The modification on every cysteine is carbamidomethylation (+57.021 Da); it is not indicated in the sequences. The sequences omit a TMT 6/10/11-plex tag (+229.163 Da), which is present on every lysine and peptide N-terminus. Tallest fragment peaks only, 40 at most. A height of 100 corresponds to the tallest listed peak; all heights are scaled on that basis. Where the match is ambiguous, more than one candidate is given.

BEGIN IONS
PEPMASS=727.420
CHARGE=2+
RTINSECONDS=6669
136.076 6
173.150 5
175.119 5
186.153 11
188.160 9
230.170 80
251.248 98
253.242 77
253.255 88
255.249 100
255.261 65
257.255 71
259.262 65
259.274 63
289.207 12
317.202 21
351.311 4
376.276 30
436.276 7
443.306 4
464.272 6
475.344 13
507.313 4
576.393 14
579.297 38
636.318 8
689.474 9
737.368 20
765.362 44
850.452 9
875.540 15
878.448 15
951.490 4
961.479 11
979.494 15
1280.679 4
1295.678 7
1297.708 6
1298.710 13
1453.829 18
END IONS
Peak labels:
ion	m/z
y1 +K	376.28
y2 +V	475.34
y3 +T	576.39
y4 +L	689.47
y6 +GE	875.54
b1 +S	317.20
b2 +F	464.27
b3 +N(deam)	579.30
b4 +G	636.32
b5 +E	765.36
b6 +L	878.45
b7 +T	979.49
b7-H2O	961.48
a1	289.21
a2	436.28
a5	737.37
a6	850.45
p	1453.83
whole tag	230.17
Assignment: SFN(deam)GELTVK
Confidence: 99%
Explained intensity: 35%
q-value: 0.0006
Precursor neutral mass: 1452.825 Da
Order not fixed by the main ion series: none

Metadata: Origin (species): Mytilus galloprovincialis. Protein cleavage by trypsin. The instrument used was LTQ Orbitrap Elite.